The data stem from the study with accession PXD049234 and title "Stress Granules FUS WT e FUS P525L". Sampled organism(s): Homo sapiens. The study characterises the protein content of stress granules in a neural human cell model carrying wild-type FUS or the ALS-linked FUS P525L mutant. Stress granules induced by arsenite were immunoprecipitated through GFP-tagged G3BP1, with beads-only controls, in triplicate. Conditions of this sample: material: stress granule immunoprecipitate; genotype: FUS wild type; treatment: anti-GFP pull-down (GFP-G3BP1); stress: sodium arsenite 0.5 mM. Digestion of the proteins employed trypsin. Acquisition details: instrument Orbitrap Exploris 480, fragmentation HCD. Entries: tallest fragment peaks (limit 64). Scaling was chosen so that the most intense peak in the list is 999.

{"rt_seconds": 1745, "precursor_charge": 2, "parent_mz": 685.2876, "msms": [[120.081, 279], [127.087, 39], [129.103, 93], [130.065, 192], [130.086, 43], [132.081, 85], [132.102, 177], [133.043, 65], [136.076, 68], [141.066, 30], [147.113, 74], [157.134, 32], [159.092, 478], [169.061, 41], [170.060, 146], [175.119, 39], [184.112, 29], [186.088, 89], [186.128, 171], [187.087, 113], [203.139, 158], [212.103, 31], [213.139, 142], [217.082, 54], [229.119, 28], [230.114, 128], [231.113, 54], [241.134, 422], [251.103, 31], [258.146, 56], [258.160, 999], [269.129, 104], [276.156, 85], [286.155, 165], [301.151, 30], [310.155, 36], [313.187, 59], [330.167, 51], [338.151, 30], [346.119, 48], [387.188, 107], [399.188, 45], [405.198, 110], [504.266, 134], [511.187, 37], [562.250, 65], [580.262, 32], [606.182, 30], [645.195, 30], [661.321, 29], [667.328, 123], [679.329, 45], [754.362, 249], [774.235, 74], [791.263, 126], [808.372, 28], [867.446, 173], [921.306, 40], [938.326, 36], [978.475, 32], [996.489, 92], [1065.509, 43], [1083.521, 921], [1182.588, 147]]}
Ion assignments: 132.102 (y1 +L), 203.139 (y2 +A), 186.088 (b2 +AN), 346.119 (b3 +C[+57.0215]), 791.263 (b7), 938.326 (b8 +F), 313.187 (y3-H2O), 169.061 (b2-NH3), 645.195 (b6-NH3), 774.235 (b7-NH3), 921.306 (b8-NH3), 120.081 (immonium F), 133.043 (immonium C(cam))
Peptide call: ANC[+57.0215]SDNEFTQAL
Match confidence: 90%
Competing matches: none
PTMs: carbamidomethylation on C3 | Elemental formula: C55H84N16O23S | Monoisotopic mass: 1368.5616 Da | Intensity explained: 16% | Bond coverage: 6 of 11 | From protein: MICOS complex subunit MIC60 (IMMT, Q16891) | Taxon: Homo sapiens | Peptide ends: one end was not made by the enzyme